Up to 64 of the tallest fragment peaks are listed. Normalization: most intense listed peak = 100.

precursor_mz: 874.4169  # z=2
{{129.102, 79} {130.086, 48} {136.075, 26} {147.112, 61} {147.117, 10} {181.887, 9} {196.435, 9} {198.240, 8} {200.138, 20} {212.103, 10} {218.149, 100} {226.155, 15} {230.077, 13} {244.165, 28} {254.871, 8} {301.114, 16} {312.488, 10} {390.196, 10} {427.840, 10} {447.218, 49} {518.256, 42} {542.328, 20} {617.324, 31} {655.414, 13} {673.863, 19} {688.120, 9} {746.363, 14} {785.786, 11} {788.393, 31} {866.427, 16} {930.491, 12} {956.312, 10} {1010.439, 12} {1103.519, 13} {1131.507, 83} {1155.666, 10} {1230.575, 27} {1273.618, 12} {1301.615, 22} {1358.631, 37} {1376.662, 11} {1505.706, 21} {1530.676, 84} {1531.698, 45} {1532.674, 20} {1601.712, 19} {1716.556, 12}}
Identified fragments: y1-18 at 129.102 | y1-17 at 130.086 | immonium Y at 136.075 | y1 at 147.112 | y2-18 at 200.138 | y2 at 218.149 | GGD internal at 230.077 | AGGD internal at 301.114 | y4 at 390.196 | y5 at 447.218 | y6 at 518.256 | y7 at 617.324 | y8 at 746.363 | y14(2+) at 788.393 | y10 at 930.491 | a9 at 1103.519 | b9 at 1131.507 | b10 at 1230.575 | a11 at 1273.618 | b11 at 1301.615 | b12 at 1358.631 | b14 at 1530.676 | b15 at 1601.712
Rank 1: GDYYRYLAEVAGGDAK (99%)
Modified residues: none; Precursor mass error: -1.2 ppm; Explained intensity: 71%; Backbone bonds with an ion: 9 of 15; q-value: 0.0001; Organism: Sparus aurata; Observed mass: 1746.819 Da; Order not fixed by the main ion series: G1-D2, Y3-Y6, L7-A8, G13-D14

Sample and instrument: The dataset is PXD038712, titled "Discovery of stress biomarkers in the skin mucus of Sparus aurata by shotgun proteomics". Species sampled: Sparus aurata. For digestion, trypsin was used. The instrument used was Q Exactive.